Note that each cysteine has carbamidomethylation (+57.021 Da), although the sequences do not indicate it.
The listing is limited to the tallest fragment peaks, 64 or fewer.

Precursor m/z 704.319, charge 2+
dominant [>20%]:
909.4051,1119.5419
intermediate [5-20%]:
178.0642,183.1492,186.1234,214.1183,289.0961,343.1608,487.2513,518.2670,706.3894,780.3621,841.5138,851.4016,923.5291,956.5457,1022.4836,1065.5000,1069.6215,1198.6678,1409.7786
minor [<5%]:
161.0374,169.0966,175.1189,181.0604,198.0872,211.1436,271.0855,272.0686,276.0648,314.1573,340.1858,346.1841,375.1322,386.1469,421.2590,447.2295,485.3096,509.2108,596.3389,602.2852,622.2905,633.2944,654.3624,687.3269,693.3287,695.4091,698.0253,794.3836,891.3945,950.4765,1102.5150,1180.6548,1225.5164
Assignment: CQPIEFDATGNR
Estimated probability: 99%
Elemental formula: C58H90N18O21S; Calculated monoisotopic mass: 1406.6249 Da; Backbone bonds with an ion: 9 of 11; Taxon: Homo sapiens; Neutral mass: 1406.623 Da
Peak labels:
- y1, 175.1189
- internal PI-28, 183.1492
- internal PI, 211.1436
- b2-18, 271.0855
- b2-17, 272.0686
- b2, 289.0961
- internal PIE, 340.1858
- y3, 346.1841
- b3, 386.1469
- y4, 447.2295
- internal PIEF, 487.2513
- y5, 518.2670
- internal PIEFD, 602.2852
- y6, 633.2944
- y7, 780.3621
- y8-18, 891.3945
- y8, 909.4051
- y9, 1022.4836
- y10-17, 1102.5150
- y10, 1119.5419

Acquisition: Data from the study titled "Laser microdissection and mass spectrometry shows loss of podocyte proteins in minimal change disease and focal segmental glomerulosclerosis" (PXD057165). Origin (species): Homo sapiens. Observational proteomic study comparing podocyte proteins in laser-microdissected glomeruli from kidney biopsies of adults with minimal change disease and primary focal segmental glomerulosclerosis against membranous nephropathy (proteinuric control) and time-zero kidney transplant biopsies (nonproteinuric control). Each case was processed and analysed separately by label-free LC-MS/MS. Experimental condition: material: kidney glomeruli (laser-microdissected, FFPE biopsy); clinical group: membranous nephropathy. Peptides were generated by digestion with trypsin. The spectra were recorded on Q Exactive.